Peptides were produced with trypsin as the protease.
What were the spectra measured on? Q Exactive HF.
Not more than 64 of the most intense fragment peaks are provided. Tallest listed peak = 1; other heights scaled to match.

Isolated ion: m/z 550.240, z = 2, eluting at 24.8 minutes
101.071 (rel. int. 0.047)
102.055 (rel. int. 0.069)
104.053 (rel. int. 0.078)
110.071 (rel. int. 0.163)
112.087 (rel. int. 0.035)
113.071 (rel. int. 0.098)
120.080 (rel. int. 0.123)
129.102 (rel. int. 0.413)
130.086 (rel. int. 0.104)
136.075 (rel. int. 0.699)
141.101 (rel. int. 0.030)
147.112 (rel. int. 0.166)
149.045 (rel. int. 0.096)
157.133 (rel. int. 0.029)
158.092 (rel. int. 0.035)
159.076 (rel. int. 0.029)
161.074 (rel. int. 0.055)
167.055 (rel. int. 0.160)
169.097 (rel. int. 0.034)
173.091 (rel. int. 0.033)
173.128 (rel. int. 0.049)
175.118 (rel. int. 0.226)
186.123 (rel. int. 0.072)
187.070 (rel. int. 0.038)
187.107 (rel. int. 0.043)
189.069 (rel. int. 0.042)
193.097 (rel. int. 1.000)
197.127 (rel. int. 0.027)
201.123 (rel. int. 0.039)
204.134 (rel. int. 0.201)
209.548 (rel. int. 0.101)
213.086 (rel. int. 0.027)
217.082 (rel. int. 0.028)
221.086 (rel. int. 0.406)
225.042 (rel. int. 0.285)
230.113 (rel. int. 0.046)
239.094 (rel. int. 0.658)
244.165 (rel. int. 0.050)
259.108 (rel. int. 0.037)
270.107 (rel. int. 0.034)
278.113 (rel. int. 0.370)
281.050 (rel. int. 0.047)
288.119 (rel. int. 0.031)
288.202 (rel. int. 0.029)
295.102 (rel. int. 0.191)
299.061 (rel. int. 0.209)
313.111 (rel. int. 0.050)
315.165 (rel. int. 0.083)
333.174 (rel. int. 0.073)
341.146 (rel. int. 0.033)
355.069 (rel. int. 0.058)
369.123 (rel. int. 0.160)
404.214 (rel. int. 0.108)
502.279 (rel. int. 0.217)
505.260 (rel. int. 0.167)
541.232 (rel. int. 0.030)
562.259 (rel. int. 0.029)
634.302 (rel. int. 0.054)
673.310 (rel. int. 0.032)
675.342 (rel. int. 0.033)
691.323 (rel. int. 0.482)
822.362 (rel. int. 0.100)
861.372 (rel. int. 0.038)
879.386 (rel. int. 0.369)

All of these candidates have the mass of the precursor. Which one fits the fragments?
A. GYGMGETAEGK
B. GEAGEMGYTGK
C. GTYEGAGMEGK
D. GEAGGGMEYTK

Candidate A, GYGMGETAEGK.

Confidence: 99%
Annotation: y1 (147.112), y2 (204.134), y3 (333.174), y4 (404.214), y5 (505.260), y6 (634.302), y7 (691.323), y8 (822.362), y9 (879.386), b3 (278.113), y1-H2O (129.102), y1-NH3 (130.086), y2-H2O (186.123), y2-NH3 (187.107), y3-H2O (315.165), y7-H2O (673.310), y9-H2O (861.372), a2 (193.097), prec-H2O++ (541.232), GE-CO internal (159.076), GM-CO internal (161.074), TA internal (173.091), GE internal (187.070), GM internal (189.069), GET-H2O internal (270.107), GET internal (288.119), immonium E (102.055), immonium M (104.053), immonium Y (136.075)